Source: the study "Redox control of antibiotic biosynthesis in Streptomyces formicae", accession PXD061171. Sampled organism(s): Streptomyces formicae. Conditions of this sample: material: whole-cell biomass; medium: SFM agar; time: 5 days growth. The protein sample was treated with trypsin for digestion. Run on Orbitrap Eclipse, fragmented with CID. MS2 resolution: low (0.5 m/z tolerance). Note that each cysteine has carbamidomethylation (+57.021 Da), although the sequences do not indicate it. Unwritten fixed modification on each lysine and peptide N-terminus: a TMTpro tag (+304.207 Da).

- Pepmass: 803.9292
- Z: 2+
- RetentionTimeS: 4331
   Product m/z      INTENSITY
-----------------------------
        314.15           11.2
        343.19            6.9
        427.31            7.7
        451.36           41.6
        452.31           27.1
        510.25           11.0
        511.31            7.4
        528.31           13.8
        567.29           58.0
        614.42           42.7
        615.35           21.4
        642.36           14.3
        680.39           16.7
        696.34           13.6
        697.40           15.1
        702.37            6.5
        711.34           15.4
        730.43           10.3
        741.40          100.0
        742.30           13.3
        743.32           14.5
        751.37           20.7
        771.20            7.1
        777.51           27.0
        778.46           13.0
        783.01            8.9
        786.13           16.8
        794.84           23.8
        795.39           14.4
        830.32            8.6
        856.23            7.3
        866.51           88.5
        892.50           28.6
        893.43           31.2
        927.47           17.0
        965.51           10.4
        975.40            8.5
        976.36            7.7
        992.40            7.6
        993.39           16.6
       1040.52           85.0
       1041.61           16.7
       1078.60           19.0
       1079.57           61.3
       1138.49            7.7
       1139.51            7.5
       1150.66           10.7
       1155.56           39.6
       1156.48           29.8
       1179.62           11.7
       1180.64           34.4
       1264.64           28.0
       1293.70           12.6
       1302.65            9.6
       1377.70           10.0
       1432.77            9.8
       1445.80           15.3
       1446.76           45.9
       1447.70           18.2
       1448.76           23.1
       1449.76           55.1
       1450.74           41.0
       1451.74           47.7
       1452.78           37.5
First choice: FDIADVNANPAR
Confidence in the match: low, 50%
Other contenders: FDLADVNANPAR (low, 50%)
These differ only by I and L, which have the same mass.
Fragment ions, assuming the first:
343.19	y(3)+
452.31	b(1)+
510.25	y(5)-H2O+
528.31	y(5)+
567.29	b(2)+
642.36	y(6)+
680.39	b(3)+
741.40	y(7)+
742.30	y(7)+ 13C
751.37	b(4)+
794.84	prec-H2O++
866.51	b(5)+
927.47	y(9)+
965.51	b(6)+
1040.52	y(10)+
1041.61	y(10)+ 13C
1079.57	b(7)+
1138.49	y(11)-NH3+
1150.66	b(8)+
1155.56	y(11)+
1156.48	y(11)+ 13C
1264.64	b(9)+
1432.77	b(11)+